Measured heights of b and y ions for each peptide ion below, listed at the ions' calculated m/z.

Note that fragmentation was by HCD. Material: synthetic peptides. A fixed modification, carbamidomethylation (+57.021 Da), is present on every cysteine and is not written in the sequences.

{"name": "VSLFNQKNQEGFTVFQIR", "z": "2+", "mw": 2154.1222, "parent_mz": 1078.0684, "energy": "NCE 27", "m_z": [175.1190,416.2616,563.3300,763.4461,854.9419,928.4761,967.5359,985.0181,1096.5786,1224.6372,1338.6801,1466.7750], "RelativeIntensity": [25,25,50,25,50,50,75,50,50,25,100,50], "ion": ["y1","y3","y4","y6","y14 2+","y15 2+","y8","y16 2+","y9","y10","y11","y12"]}

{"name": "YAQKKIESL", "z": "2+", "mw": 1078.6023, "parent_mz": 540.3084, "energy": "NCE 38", "m_z": [132.1019,219.1339,235.1077,310.1818,348.1765,363.1663,366.7238,423.2582,431.2451,458.7767,461.2606,474.7611,491.2613,589.3555,619.3562,717.4505,732.4403,845.5091,861.4828,916.5462,948.5149], "RelativeIntensity": [77,100,62,3,5,23,6,7,17,43,6,8,11,56,20,65,24,17,14,13,3], "ion": ["y1","y2","b2","b5 2+","y3","b3","b6 2+","y7 2+","b7 2+","y8 2+","y4","b8 2+","b4","y5","b5","y6","b6","y7","b7","y8","b8"]}

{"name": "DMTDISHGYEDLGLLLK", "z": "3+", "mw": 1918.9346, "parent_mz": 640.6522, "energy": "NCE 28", "m_z": [147.1128,247.0747,260.1969,348.1224,373.2809,463.1493,543.3865,629.3455,656.4705,672.8615,729.4036,771.4974,786.9171,837.4409,900.5400,1120.6249], "RelativeIntensity": [2,15,3,4,2,2,5,5,4,8,9,3,26,100,2,3], "ion": ["y1","b2","y2","b3","y3","b4","y5","y11 2+","y6","y12 2+","y13 2+","y7","y14 2+","y15 2+","y8","y10"]}

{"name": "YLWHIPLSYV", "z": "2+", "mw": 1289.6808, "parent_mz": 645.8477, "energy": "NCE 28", "m_z": [118.0863,277.1547,281.1496,368.1816,405.7185,505.7766,564.3160,578.3184,600.2929,713.3770,810.4297,923.5138,1010.5458,1014.5407,1173.6091], "RelativeIntensity": [17,6,52,6,3,6,3,17,26,100,6,22,45,12,12], "ion": ["y1","b2","y2","y3","b6 2+","b8 2+","y9 2+","y5","b4","b5","b6","b7","b8","y8","b9"]}

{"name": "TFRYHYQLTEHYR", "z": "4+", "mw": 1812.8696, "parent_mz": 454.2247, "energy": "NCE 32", "m_z": [175.1190,238.1242,302.6455,338.1823,353.1770,405.2245,409.7114,416.2036,434.7086,473.7407,475.2412,498.7379,522.5918,555.2800,568.2878,571.6146,604.2838,605.8038,670.3251,705.3315,818.4155,868.4100,946.4741,996.4686], "RelativeIntensity": [51,51,7,91,38,15,17,8,16,9,56,77,10,31,12,16,40,5,10,100,41,15,8,7], "ion": ["y1","y3 2+","y4 2+","y2","b5 2+","b3","y6 2+","y9 3+","b6 2+","y7 2+","y3","b7 2+","y11 3+","b8 2+","b4","y12 3+","y4","b9 2+","b10 2+","y5","y6","b6","y7","b7"]}

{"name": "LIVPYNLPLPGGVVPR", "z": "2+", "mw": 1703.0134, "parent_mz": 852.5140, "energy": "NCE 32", "m_z": [175.1190,227.1754,272.1717,326.2438,371.2401,502.8162,681.4042,689.8957,700.4028,739.4299,794.4883,813.4869,891.5411,1004.6251,1118.6681,1281.7313,1378.7842,1477.8525], "RelativeIntensity": [3,41,7,5,2,1,25,18,2,6,4,3,100,10,10,4,27,2], "ion": ["y1","b2","y2","b3","y3","y10 2+","y7","y13 2+","b6","y14 2+","y8","b7","y9","y10","y11","y12","y13","y14"]}

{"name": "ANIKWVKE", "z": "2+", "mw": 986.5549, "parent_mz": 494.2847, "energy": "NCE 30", "m_z": [148.0604,186.0873,276.1554,299.1714,375.2238,427.2664,458.7662,561.3031,613.3456,689.3981,712.4141,802.4822], "RelativeIntensity": [48,100,72,14,12,13,31,37,32,65,70,41], "ion": ["y1","b2","y2","b3","y3","b4","y7 2+","y4","b5","y5","b6","y6"]}

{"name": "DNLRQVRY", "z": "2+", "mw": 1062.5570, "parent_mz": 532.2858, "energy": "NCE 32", "m_z": [182.0812,230.0771,314.1641,338.1823,343.1612,361.2088,417.7509,437.2507,441.7488,474.7723,499.2623,565.3093,627.3209,726.3893], "RelativeIntensity": [18,16,1,7,2,2,5,6,17,100,6,16,6,11], "ion": ["y1","b2","b5 2+","y2","b3","y5 2+","y6 2+","y3","b7 2+","y7 2+","b4","y4","b5","b6"]}

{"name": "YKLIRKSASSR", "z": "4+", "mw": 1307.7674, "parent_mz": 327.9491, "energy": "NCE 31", "m_z": [175.0951,175.1190,262.1510,268.1814,302.1823,339.8770,349.1830,382.5753,396.2278,420.2201,452.7698,507.2521,509.3118,635.3471], "RelativeIntensity": [2,21,26,2,2,14,44,10,12,12,72,8,100,7], "ion": ["y3 2+","y1","y2","b6 3+","y8 3+","y9 3+","y3","y10 3+","y7 2+","y4","y8 2+","y5","y9 2+","y6"]}

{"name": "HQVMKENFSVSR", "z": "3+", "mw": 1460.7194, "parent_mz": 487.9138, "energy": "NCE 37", "m_z": [175.1190,262.1510,266.1248,361.2194,365.1932,377.1892,434.2107,448.2514,496.2337,595.3198,709.3628,838.4053,966.5003,1097.5408], "RelativeIntensity": [72,17,53,29,36,6,7,100,29,58,55,41,24,17], "ion": ["y1","y2","b2","y3","b3","b6 2+","b7 2+","y4","b4","y5","y6","y7","y8","y9"]}

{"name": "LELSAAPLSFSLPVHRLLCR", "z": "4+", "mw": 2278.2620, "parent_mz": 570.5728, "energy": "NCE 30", "m_z": [175.1190,243.1339,350.8712,356.2180,443.2500,477.2767,514.2871,525.8031,565.6556,582.3452,585.3243,589.3347,625.8611,682.3770,699.3954,742.9114,799.4534,847.9798,883.4984,919.0169,962.5329], "RelativeIntensity": [5,36,3,4,2,1,2,44,29,13,25,6,48,6,41,100,22,63,7,9,10], "ion": ["y1","b2","y8 3+","b3","b4","y7 2+","b5","y8 2+","y14 3+","y9 2+","b6","y15 3+","y10 2+","b7","y11 2+","y12 2+","y13 2+","y14 2+","y15 2+","y16 2+","y17 2+"]}

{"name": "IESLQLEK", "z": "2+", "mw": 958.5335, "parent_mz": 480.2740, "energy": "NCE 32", "m_z": [147.1128,243.1339,276.1554,330.1660,389.2395,517.2980,571.3086,630.3821,717.4141,846.4567], "RelativeIntensity": [12,36,10,5,24,12,8,9,100,61], "ion": ["y1","b2","y2","b3","y3","y4","b5","y5","y6","y7"]}